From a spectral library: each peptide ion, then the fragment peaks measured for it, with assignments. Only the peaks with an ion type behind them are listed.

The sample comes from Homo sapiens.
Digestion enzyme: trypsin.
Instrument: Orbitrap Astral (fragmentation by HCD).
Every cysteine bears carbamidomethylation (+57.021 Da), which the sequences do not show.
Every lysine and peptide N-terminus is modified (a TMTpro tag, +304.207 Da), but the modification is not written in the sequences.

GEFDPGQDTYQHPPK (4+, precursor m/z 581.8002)
110.071 32 imm(H)
120.081 40 imm(F)
136.075 9 imm(Y)
155.081 9 int(PG)
263.101 10 int(FD)
274.689 12 y2^2
283.138 12 int(PGQ)
323.217 26 y3^2
362.236 11 b1
398.168 14 int(DPGQ)
451.318 39 y1
463.284 9 a2
491.277 46 b2
524.612 9 y11^3
548.371 47 y2
610.352 11 a3
636.337 8 y8-H2O^2
638.345 22 b3
645.342 16 y8^2
645.425 97 y3
709.373 7 y9^2
729.372 6 y10-NH3^2
737.883 12 y10^2
738.385 12 y10^2+i
753.372 100 b4
782.487 7 y4
786.411 7 y11^2
ID confidence: 99%

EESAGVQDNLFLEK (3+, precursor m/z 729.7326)
120.080 64 imm(F)
434.259 27 b1
451.320 75 y1
580.363 87 y2
693.449 42 y3
721.366 57 b4
778.393 100 b5
877.460 64 b6
1005.513 23 b7
1234.579 31 b9
ID confidence: 99%